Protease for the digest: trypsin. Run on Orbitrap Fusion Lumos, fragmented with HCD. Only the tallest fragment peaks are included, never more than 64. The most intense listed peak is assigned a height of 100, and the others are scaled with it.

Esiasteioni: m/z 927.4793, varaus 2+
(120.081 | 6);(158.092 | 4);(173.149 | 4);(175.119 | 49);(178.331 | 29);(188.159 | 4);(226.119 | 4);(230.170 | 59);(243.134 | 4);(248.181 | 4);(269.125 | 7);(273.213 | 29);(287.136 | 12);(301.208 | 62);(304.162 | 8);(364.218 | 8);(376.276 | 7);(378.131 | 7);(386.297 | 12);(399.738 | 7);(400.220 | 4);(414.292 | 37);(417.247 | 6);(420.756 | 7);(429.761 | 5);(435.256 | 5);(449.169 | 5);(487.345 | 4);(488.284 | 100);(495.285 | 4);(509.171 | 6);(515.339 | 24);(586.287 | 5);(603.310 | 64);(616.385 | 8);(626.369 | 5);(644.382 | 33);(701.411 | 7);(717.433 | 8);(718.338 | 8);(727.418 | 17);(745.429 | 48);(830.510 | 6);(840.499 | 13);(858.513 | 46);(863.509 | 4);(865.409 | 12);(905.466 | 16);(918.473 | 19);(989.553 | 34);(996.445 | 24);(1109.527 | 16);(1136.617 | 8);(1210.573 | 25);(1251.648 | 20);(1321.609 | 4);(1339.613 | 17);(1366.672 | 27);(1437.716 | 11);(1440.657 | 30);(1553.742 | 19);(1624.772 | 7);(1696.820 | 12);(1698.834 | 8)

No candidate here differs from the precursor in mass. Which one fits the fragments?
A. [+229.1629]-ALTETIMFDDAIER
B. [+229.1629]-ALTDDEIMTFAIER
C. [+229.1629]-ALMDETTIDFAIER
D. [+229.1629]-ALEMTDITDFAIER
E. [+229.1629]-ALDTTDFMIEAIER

Select A ([+229.1629]-ALTETIMFDDAIER). How many b and y ions match? 24 for A, 12 for B, 10 for C, 10 for D and 10 for E.

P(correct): 99%
Interpreted peaks:
Imm-F 120.081
y1-NH3 158.092
y1 175.119
intact tag 230.170
internal IE 243.134
a1 273.213
y2-NH3 287.136
b1 301.208
y2 304.162
internal FDD 378.131
a2 386.297
y3-NH3 400.220
b2 414.292
y3 417.247
internal FDDA 449.169
a3 487.345
y4 488.284
internal MFDD 509.171
b3 515.339
y5-NH3 586.287
y5 603.310
a4 616.385
b4-H2O 626.369
b4 644.382
a5 717.433
y6 718.338
b5-H2O 727.418
b5 745.429
b6-H2O 840.499
b6 858.513
y7 865.409
prec-H2O^2 918.473
b7 989.553
y8 996.445
y9 1109.527
b8 1136.617
y10 1210.573
b9 1251.648
y11-H2O 1321.609
y11 1339.613
b10 1366.672
b11 1437.716
y12 1440.657
y13 1553.742